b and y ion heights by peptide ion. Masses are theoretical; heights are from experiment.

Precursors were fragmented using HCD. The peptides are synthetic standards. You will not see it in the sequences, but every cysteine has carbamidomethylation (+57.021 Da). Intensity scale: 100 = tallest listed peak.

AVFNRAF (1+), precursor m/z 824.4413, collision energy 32
<pre>
m/z 171.11 intensiteit 19 b(2)
m/z 318.18 intensiteit 25 b(3)
m/z 432.22 intensiteit 13 b(4)
m/z 507.27 intensiteit 14 y(4)
m/z 588.33 intensiteit 100 b(5)
m/z 654.34 intensiteit 12 y(5)
m/z 659.36 intensiteit 34 b(6)
</pre>

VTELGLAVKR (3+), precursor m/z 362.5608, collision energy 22
<pre>
m/z 175.12 intensiteit 3 y(1)
m/z 201.12 intensiteit 13 b(2)
m/z 237.16 intensiteit 2 y(4)²⁺
m/z 293.71 intensiteit 1 y(5)²⁺
m/z 303.21 intensiteit 3 y(2)
m/z 322.22 intensiteit 10 y(6)²⁺
m/z 378.76 intensiteit 28 y(7)²⁺
m/z 402.28 intensiteit 5 y(3)
m/z 443.28 intensiteit 50 y(8)²⁺
m/z 473.32 intensiteit 13 y(4)
m/z 493.80 intensiteit 100 y(9)²⁺
m/z 586.40 intensiteit 3 y(5)
m/z 643.42 intensiteit 17 y(6)
m/z 756.51 intensiteit 9 y(7)
</pre>

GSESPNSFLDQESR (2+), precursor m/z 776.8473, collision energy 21
<pre>
m/z 145.06 intensiteit 7 b(2)
m/z 175.12 intensiteit 4 y(1)
m/z 262.15 intensiteit 12 y(2)
m/z 274.10 intensiteit 8 b(3)
m/z 361.14 intensiteit 28 b(4)
m/z 391.19 intensiteit 8 y(3)
m/z 458.19 intensiteit 2 b(5)
m/z 519.25 intensiteit 12 y(4)
m/z 572.23 intensiteit 6 b(6)
m/z 596.78 intensiteit 100 y(10)²⁺
m/z 634.28 intensiteit 27 y(5)
m/z 640.30 intensiteit 50 y(11)²⁺
m/z 659.26 intensiteit 7 b(7)
m/z 704.82 intensiteit 11 y(12)²⁺
m/z 747.36 intensiteit 28 y(6)
m/z 806.33 intensiteit 10 b(8)
m/z 894.43 intensiteit 17 y(7)
m/z 919.42 intensiteit 8 b(9)
m/z 981.46 intensiteit 12 y(8)
m/z 1034.44 intensiteit 5 b(10)
m/z 1095.51 intensiteit 6 y(9)
m/z 1162.50 intensiteit 3 b(11)
m/z 1192.56 intensiteit 54 y(10)
m/z 1279.59 intensiteit 10 y(11)
m/z 1291.54 intensiteit 4 b(12)
m/z 1378.58 intensiteit 1 b(13)
</pre>

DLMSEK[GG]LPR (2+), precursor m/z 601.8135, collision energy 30
<pre>
m/z 175.12 intensiteit 4 y(1)
m/z 229.12 intensiteit 45 b(2)
m/z 272.17 intensiteit 30 y(2)
m/z 360.16 intensiteit 8 b(3)
m/z 378.72 intensiteit 2 y(5)²⁺
m/z 385.26 intensiteit 13 y(3)
m/z 422.24 intensiteit 7 y(6)²⁺
m/z 447.19 intensiteit 3 b(4)
m/z 487.76 intensiteit 23 y(7)²⁺
m/z 544.30 intensiteit 2 y(8)²⁺
m/z 627.39 intensiteit 24 y(4)
m/z 756.44 intensiteit 23 y(5)
m/z 818.37 intensiteit 3 b(6)
m/z 843.47 intensiteit 100 y(6)
m/z 931.46 intensiteit 3 b(7)
m/z 974.51 intensiteit 51 y(7)
</pre>

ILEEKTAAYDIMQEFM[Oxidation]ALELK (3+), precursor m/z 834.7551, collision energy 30
<pre>
m/z 147.11 intensiteit 30 y(1)
m/z 227.18 intensiteit 36 b(2)
m/z 260.20 intensiteit 29 y(2)
m/z 356.22 intensiteit 8 b(3)
m/z 389.24 intensiteit 27 y(3)
m/z 434.24 intensiteit 9 y(7)²⁺
m/z 485.26 intensiteit 4 b(4)
m/z 502.32 intensiteit 21 y(4)
m/z 567.79 intensiteit 46 b(10)²⁺
m/z 573.36 intensiteit 29 y(5)
m/z 613.36 intensiteit 7 b(5)
m/z 624.33 intensiteit 9 b(11)²⁺
m/z 628.31 intensiteit 4 y(10)²⁺
m/z 714.40 intensiteit 13 b(6)
m/z 720.40 intensiteit 21 y(6)
m/z 785.44 intensiteit 13 b(7)
m/z 818.40 intensiteit 5 b(14)²⁺
m/z 856.48 intensiteit 25 b(8)
m/z 867.46 intensiteit 55 y(7)
m/z 996.51 intensiteit 52 y(8)
m/z 1019.54 intensiteit 16 b(9)
m/z 1124.57 intensiteit 46 y(9)
m/z 1134.57 intensiteit 100 b(10)
m/z 1247.65 intensiteit 26 b(11)
m/z 1255.61 intensiteit 22 y(10)
m/z 1368.69 intensiteit 3 y(11)
m/z 1378.69 intensiteit 11 b(12)
</pre>

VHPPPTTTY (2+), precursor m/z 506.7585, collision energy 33
<pre>
m/z 182.08 intensiteit 100 y(1)
m/z 237.13 intensiteit 65 b(2)
m/z 264.65 intensiteit 2 b(5)²⁺
m/z 283.13 intensiteit 59 y(2)
m/z 334.19 intensiteit 7 b(3)
m/z 431.24 intensiteit 13 b(4)
m/z 528.29 intensiteit 2 b(5)
m/z 582.28 intensiteit 3 y(5)
m/z 629.34 intensiteit 7 b(6)
m/z 679.33 intensiteit 7 y(6)
m/z 730.39 intensiteit 15 b(7)
m/z 776.38 intensiteit 13 y(7)
m/z 831.44 intensiteit 9 b(8)
</pre>

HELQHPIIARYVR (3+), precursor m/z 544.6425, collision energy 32
<pre>
m/z 175.12 intensiteit 11 y(1)
m/z 267.11 intensiteit 36 b(2)
m/z 380.19 intensiteit 5 b(3)
m/z 437.25 intensiteit 1 y(3)
m/z 494.31 intensiteit 24 y(8)²⁺
m/z 508.25 intensiteit 6 b(4)
m/z 562.84 intensiteit 22 y(9)²⁺
m/z 626.87 intensiteit 25 y(10)²⁺
m/z 645.31 intensiteit 7 b(5)
m/z 683.41 intensiteit 100 y(11)²⁺
m/z 729.40 intensiteit 2 b(12)²⁺
m/z 747.93 intensiteit 76 y(12)²⁺
m/z 777.47 intensiteit 2 y(6)
m/z 987.61 intensiteit 7 y(8)
</pre>

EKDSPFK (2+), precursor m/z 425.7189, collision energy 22
<pre>
m/z 147.11 intensiteit 34 y(1)
m/z 258.14 intensiteit 6 b(2)
m/z 294.18 intensiteit 9 y(2)
m/z 361.20 intensiteit 40 y(6)²⁺
m/z 373.17 intensiteit 9 b(3)
m/z 391.23 intensiteit 34 y(3)
m/z 478.27 intensiteit 37 y(4)
m/z 593.29 intensiteit 100 y(5)
m/z 704.33 intensiteit 11 b(6)
m/z 721.39 intensiteit 6 y(6)
</pre>

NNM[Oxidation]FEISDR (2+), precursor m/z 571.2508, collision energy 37
<pre>
m/z 175.12 intensiteit 94 y(1)
m/z 229.09 intensiteit 29 b(2)
m/z 290.15 intensiteit 9 y(2)
m/z 376.13 intensiteit 13 b(3)
m/z 377.18 intensiteit 62 y(3)
m/z 490.26 intensiteit 90 y(4)
m/z 619.30 intensiteit 62 y(5)
m/z 766.37 intensiteit 100 y(6)
m/z 913.41 intensiteit 12 y(7)
</pre>

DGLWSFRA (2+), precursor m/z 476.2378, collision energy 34
<pre>
m/z 173.06 intensiteit 8 b(2)
m/z 246.16 intensiteit 3 y(2)
m/z 286.14 intensiteit 6 b(3)
m/z 333.67 intensiteit 2 y(5)²⁺
m/z 393.22 intensiteit 13 y(3)
m/z 472.22 intensiteit 3 b(4)
m/z 480.26 intensiteit 84 y(4)
m/z 666.34 intensiteit 100 y(5)
m/z 779.42 intensiteit 5 y(6)
m/z 836.44 intensiteit 4 y(7)
</pre>

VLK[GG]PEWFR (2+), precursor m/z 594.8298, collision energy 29
<pre>
m/z 175.12 intensiteit 5 y(1)
m/z 213.16 intensiteit 7 b(2)
m/z 322.19 intensiteit 2 y(2)
m/z 367.68 intensiteit 2 y(5)²⁺
m/z 455.30 intensiteit 31 b(3)
m/z 488.75 intensiteit 29 y(6)²⁺
m/z 508.27 intensiteit 5 y(3)
m/z 545.30 intensiteit 5 y(7)²⁺
m/z 637.31 intensiteit 2 y(4)
m/z 734.36 intensiteit 100 y(5)
m/z 976.50 intensiteit 24 y(6)
m/z 1089.58 intensiteit 2 y(7)
</pre>

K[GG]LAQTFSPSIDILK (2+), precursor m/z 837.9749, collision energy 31
<pre>
m/z 147.11 intensiteit 17 y(1)
m/z 260.20 intensiteit 24 y(2)
m/z 356.23 intensiteit 44 b(2)
m/z 373.28 intensiteit 14 y(3)
m/z 427.27 intensiteit 69 b(3)
m/z 488.31 intensiteit 22 y(4)
m/z 555.32 intensiteit 22 b(4)
m/z 594.32 intensiteit 2 b(10)²⁺
m/z 601.39 intensiteit 6 y(5)
m/z 651.84 intensiteit 11 b(11)²⁺
m/z 656.37 intensiteit 15 b(5)
m/z 660.36 intensiteit 2 y(12)²⁺
m/z 688.42 intensiteit 5 y(6)
m/z 708.38 intensiteit 5 b(12)²⁺
m/z 785.48 intensiteit 68 y(7)
m/z 803.44 intensiteit 17 b(6)
m/z 872.51 intensiteit 56 y(8)
m/z 890.47 intensiteit 21 b(7)
m/z 1019.58 intensiteit 50 y(9)
m/z 1074.56 intensiteit 3 b(9)
m/z 1120.62 intensiteit 74 y(10)
m/z 1187.64 intensiteit 3 b(10)
m/z 1248.68 intensiteit 33 y(11)
m/z 1302.67 intensiteit 14 b(11)
m/z 1319.72 intensiteit 100 y(12)
m/z 1415.75 intensiteit 8 b(12)
m/z 1432.80 intensiteit 13 y(13)
m/z 1528.84 intensiteit 3 b(13)
</pre>